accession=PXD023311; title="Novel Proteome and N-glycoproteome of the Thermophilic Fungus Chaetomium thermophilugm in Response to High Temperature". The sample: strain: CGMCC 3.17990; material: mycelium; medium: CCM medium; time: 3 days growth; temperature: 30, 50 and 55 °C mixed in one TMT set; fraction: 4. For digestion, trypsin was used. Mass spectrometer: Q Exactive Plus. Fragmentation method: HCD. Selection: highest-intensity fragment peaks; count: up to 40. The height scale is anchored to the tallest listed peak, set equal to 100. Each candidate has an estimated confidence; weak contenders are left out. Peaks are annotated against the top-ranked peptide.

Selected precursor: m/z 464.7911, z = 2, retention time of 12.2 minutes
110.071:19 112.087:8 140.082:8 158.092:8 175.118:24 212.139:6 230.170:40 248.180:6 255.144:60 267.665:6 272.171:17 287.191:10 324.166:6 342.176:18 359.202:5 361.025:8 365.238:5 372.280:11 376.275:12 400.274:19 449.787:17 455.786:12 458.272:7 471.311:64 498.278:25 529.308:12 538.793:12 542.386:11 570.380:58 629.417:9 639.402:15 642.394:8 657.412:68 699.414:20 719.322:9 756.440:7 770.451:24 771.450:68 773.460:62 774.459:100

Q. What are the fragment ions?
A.
  175.12 y1
  272.17 y2
  359.20 y3
  458.27 y4
  529.31 y5
  642.39 y6
  287.19 b1
  400.27 b2
  471.31 b3
  570.38 b4
  657.41 b5
  158.09 y1-NH3
  255.14 y2-NH3
  342.18 y3-NH3
  639.40 b5-H2O
  372.28 a2
  542.39 a4
  629.42 a5
  455.79 p-H2O++
  112.09 imm. R-NH3
  230.17 whole tag

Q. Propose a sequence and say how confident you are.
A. [TMT6plex]-GLAVSPR 0.99

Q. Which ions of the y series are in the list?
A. y1, y2, y3, y4, y5 and y6.

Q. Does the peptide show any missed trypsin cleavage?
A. No missed cleavages.

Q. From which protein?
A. Pre-mRNA-splicing factor PRP46 (CTHT_0008910, G0S066, Chaetomium thermophilum), residues 234 to 240.

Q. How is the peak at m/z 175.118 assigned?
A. The peak at m/z 175.118 comes from y1, that is, the last residue (R), charge 1+.